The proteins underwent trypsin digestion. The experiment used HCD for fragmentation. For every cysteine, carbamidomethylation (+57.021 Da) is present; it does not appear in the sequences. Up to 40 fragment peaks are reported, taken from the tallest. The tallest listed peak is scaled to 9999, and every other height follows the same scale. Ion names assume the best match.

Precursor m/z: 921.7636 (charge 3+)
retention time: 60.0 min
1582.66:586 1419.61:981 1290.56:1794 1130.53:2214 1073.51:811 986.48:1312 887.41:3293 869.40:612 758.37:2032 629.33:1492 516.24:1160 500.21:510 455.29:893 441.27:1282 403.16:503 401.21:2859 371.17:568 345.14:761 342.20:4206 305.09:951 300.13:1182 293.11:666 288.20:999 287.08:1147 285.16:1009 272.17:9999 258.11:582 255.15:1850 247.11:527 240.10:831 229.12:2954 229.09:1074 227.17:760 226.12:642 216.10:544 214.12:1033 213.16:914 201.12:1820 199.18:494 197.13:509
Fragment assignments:
272.17 → y2+
342.20 → b3+
887.41 → y7+
229.12 → b2+
401.21 → y3+
1130.53 → y10+
758.37 → y6+
255.15 → y2-NH3+
201.12 → a2+
1290.56 → y11+
629.33 → y5+
986.48 → y8+
441.27 → DILV internal
300.13 → NNA internal
516.24 → y4+
287.08 → CGS-H2O internal
229.09 → NN internal
214.12 → VN internal
1419.61 → y12+
305.09 → CGS internal
213.16 → LV internal
455.29 → b4+
240.10 → EQ-H2O internal
1073.51 → y9+
227.17 → IL internal
293.11 → YE internal
869.40 → y7-H2O+
1582.66 → y13+
258.11 → EQ internal
371.17 → NNAA internal
199.18 → IL-CO internal
Likeliest peptide: IDILVNNAAEQYECGSVEEIDEPR
ID confidence: secure, 99%
Formula: C116H183N31O45S; Explained intensity: 90%; Bond coverage: 15 of 23; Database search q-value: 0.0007; Neutral mass: 2762.269 Da